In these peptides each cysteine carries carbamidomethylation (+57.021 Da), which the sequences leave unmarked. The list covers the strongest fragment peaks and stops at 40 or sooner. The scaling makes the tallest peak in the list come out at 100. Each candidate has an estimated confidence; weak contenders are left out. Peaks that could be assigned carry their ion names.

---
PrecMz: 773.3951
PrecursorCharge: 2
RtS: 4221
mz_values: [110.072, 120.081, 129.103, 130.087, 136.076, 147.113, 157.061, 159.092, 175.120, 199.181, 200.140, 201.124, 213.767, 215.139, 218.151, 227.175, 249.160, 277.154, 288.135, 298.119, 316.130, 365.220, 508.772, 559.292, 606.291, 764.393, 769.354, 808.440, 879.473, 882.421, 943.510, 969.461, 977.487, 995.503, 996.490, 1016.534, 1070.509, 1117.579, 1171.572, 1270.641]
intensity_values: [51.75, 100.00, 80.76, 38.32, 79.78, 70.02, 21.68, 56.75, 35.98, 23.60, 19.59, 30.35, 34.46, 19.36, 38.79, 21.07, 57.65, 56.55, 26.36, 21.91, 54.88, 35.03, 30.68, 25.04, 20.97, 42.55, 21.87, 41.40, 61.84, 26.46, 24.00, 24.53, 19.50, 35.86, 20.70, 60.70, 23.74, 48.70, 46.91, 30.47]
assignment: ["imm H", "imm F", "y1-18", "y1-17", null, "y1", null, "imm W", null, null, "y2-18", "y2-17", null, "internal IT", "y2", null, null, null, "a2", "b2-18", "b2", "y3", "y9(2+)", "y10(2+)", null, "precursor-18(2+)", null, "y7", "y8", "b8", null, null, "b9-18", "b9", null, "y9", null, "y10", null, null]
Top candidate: EWITHASGIWFAK
Probability correct: 99%
Mods: none | Error: -1.3 ppm | Bonds covered: 10 of 12 | Protein's organism: Danio rerio | Measured neutral mass: 1544.776 Da | Order not shown by the fragments: E1-W2, S7-G8

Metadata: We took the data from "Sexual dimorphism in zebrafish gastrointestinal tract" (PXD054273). Sample source (organism): Danio rerio. Sample conditions: material: gastrointestinal tract. The protein sample was treated with trypsin for digestion. The peptide ions were fragmented by HCD; the mass spectrometer was Q Exactive HF.